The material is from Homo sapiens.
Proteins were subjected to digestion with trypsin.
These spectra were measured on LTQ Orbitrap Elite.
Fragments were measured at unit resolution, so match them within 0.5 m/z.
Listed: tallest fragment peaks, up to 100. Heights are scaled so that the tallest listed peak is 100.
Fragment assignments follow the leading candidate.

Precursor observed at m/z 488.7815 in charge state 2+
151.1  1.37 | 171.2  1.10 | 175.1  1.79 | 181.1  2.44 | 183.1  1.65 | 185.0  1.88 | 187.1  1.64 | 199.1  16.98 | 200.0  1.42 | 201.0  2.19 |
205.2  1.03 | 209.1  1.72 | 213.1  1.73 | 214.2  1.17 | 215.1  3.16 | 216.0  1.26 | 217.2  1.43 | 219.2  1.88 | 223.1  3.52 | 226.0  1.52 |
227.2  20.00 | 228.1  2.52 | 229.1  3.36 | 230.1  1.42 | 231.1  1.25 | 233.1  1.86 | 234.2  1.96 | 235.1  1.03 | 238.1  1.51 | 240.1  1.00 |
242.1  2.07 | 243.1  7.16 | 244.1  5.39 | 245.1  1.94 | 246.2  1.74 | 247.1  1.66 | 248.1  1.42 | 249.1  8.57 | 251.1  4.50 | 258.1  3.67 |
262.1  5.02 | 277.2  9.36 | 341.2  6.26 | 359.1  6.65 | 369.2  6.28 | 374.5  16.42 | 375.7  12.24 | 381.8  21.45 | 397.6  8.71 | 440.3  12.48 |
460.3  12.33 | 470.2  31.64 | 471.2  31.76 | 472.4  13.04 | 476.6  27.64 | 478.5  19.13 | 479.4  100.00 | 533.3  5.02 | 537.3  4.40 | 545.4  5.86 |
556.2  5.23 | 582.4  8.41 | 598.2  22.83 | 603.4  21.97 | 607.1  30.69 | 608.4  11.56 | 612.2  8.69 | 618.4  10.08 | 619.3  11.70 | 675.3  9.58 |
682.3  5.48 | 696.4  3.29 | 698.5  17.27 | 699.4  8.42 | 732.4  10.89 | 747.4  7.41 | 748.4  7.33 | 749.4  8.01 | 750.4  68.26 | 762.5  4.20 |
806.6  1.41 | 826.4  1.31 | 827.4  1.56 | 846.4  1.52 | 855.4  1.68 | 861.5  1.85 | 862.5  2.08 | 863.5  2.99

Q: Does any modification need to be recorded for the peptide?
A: Affirmative: a heavy SILAC label on R8.

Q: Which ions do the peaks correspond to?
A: 181.1 is y1; 369.2 is y3; 440.3 is y4; 603.4 is y5; 750.4 is y6; 863.5 is y7; 227.2 is b2; 537.3 is b4; 608.4 is b5; 732.4 is y6-H2O; 199.1 is a2; 479.4 is parent-H2O^2+

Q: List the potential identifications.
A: LLFYATSR(+6.02)
Posterior probability: 99%

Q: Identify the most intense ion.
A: m/z 479.4 corresponds to parent-H2O^2+, i.e. the whole peptide after loss of water.

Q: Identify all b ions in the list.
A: b2, b4 and b5.

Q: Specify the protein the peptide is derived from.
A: Zinc finger CCCH-type antiviral protein 1 (ZC3HAV1, Q7Z2W4), residues 784 to 791.